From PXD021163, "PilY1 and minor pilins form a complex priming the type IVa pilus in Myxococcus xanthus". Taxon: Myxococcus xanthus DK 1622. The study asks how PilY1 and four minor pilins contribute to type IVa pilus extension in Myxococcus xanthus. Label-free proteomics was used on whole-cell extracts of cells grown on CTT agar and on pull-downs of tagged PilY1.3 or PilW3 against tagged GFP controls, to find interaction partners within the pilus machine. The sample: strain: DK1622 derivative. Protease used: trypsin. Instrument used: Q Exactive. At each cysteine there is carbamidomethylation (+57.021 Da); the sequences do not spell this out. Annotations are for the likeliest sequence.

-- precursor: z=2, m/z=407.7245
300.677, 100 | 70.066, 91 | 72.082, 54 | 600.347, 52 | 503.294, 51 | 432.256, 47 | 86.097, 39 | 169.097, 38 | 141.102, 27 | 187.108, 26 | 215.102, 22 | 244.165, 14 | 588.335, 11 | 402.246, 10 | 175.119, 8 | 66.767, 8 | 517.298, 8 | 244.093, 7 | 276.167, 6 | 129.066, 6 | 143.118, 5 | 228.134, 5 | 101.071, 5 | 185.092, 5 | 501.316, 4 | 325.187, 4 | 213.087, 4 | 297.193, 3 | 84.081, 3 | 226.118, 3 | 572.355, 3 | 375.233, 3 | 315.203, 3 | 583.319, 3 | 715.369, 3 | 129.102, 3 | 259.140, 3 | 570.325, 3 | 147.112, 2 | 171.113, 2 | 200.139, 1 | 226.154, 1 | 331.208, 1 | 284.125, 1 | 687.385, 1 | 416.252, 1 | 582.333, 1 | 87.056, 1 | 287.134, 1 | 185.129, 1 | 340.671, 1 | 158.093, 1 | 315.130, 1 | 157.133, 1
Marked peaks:
70.066,imm P
72.082,imm V
101.071,int(AG-CO)
129.066,int(AG)
141.102,int(PA-CO)
158.093,y1-NH3
169.097,int(PA)
175.119,y1
185.092,int(DP-CO)
187.108,a2
213.087,int(DP)
215.102,b2
226.118,int(PAG)
228.134,int(AGV)
259.140,y2-NH3
276.167,y2
284.125,int(DPA)
300.677,y6^2+
325.187,int(PAGV)
375.233,y3
432.256,y4
503.294,y5
582.333,y6-H2O
583.319,y6-NH3
600.347,y6
715.369,y7
Top candidate: VDPAGVTR, high
Modified residues: none | Elemental formula: C34H59N11O12 | Precursor error: -0.0 ppm | Share of listed intensity explained: 80% | Bond coverage: 7 of 7 | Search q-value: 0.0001 | Protein match: oxoglutarate dehydrogenase (succinyl-transferring) (sucA, Q1CZK3) | Protein positions: 830-837 | Organism: Myxococcus xanthus | Observed mass: 813.434 Da | Stretches of unproven order: none